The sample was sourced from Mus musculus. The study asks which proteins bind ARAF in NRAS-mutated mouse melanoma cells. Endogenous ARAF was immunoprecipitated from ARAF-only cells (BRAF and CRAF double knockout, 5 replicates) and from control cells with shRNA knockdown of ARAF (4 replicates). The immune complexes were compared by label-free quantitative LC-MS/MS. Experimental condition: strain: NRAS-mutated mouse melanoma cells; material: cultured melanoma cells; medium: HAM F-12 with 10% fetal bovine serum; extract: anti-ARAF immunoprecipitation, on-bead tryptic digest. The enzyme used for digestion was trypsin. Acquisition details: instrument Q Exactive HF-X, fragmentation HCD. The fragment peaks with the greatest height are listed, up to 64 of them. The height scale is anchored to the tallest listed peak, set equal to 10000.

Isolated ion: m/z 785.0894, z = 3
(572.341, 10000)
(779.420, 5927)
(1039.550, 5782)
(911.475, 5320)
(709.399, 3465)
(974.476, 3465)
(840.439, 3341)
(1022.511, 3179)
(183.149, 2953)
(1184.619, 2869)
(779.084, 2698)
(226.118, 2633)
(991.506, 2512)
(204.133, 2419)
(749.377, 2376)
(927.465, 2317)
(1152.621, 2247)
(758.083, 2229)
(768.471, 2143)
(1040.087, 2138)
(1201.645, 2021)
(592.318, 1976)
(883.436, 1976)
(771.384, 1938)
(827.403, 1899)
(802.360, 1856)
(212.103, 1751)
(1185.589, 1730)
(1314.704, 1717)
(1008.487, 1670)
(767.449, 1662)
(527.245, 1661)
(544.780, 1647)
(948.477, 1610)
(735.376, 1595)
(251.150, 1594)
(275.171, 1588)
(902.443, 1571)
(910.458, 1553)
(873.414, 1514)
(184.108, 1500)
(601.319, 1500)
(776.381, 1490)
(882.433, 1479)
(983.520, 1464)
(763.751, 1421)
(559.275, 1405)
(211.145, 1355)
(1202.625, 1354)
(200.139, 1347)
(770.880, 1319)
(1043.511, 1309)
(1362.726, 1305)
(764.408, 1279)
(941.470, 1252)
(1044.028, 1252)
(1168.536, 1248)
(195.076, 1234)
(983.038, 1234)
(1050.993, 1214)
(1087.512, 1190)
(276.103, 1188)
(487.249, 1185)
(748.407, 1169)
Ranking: {"QM[+15.9949]LGERLFPLIQAMHPSLAGK": "99%"}
Formula: C105H173N29O28S2
Calculated monoisotopic mass: 2352.2446 Da
Precursor error: +0.7 ppm
Share of listed intensity explained: 58%
Source protein: Polyadenylate-binding protein 1 (Pabpc1, P29341)
Observed mass: 2352.246 Da
Peak labels: 572.341 y6, 779.420 precursor-NH3+++, 1039.550 y10, 911.475 y9, 709.399 y7, 974.476 b8-NH3, 840.439 y8, 1022.511 y10-NH3, 183.149 internal PL-CO, 1184.619 b10-NH3, 779.084 precursor-H2O+++, 991.506 b8, 204.133 y2, 1152.621 y11, 1201.645 b10, 592.318 b10-H2O++, 827.403 b7-NH3, 212.103 b2-CH4SO, 1314.704 b11, 544.780 b9++, 275.171 y3, 601.319 b10++, 983.520 b17++, 763.751 precursor-CH4SO+++, 211.145 internal PL, 983.038 y18++, 276.103 b2, 487.249 b8-H2O++, 748.407 b13-H2O++